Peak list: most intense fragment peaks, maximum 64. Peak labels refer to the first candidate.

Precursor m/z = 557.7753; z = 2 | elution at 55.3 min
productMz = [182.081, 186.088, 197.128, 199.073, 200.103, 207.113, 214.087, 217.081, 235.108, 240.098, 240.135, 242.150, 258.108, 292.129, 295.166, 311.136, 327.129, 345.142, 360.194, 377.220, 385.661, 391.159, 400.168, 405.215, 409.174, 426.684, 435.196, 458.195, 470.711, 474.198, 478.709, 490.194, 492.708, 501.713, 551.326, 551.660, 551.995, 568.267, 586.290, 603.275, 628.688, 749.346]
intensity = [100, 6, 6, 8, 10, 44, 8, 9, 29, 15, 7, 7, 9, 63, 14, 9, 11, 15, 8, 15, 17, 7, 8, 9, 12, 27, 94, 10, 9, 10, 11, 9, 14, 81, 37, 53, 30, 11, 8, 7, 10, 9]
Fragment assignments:
ion	m/z
y1	182.081
a2	207.113
b2	235.108
internal AGL	242.150
b3	292.129
y2	295.166
internal SEQ-H2O	327.129
internal SEQ	345.142
a4	377.220
b4	405.215
b6-H2O	603.275
b7	749.346
Best match: YAGLSEQALY [99%]
Molecular formula: C51H75N11O17
Calculated monoisotopic mass: 1113.5342 Da
Matched intensity: 37%
Bond coverage: 6 of 9
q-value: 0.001
Observed mass: 1113.536 Da
Specificity: one end was not made by the enzyme
Order not fixed by the main ion series: Y1-A2, S5-Q7

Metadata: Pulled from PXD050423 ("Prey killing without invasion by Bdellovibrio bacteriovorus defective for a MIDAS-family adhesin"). Experimental condition: organism: Escherichia coli prey with Bdellovibrio bacteriovorus predator; strain: B. bacteriovorus HD100 Δbd0875 on E. coli S17-1; material: empty bdelloplasts enriched by Percoll gradient; genotype: predator deletion of bd0875 (MIDAS adhesin). Proteins were cut into peptides with trypsin. Instrument: Q Exactive; fragmentation: HCD.